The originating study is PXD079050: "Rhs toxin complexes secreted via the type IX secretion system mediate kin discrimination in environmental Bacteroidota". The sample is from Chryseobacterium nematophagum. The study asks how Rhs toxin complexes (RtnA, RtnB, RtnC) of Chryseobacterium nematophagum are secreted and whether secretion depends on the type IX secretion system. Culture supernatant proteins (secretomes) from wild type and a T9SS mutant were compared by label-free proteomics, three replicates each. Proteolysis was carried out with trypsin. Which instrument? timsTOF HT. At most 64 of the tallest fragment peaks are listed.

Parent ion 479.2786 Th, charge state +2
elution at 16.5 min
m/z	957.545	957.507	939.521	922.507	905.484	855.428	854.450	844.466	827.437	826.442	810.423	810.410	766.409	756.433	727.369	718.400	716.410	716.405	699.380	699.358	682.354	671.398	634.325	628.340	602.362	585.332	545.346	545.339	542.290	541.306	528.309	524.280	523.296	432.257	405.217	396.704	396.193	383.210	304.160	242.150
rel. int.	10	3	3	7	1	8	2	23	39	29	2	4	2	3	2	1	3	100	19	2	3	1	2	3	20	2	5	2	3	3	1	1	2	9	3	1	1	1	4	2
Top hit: LQNGLKER
Match probability: 99%
Modifications: none | Molecular formula: C40H72N14O13 | Calculated mass: 956.5403 Da | Error: +2.4 ppm | Explained intensity: 70% | Precursor neutral mass: 956.543 Da
Peak labels: b2 at 242.150, y2 at 304.160, b4-NH3 at 396.193, y3 at 432.257, y4-NH3 at 528.309, y4 at 545.339, y5-NH3 at 585.332, y5 at 602.362, y6-NH3 at 699.380, y6 at 716.405, b7-NH3 at 766.409, y7-NH3 at 827.437, y7 at 844.466, prec at 957.545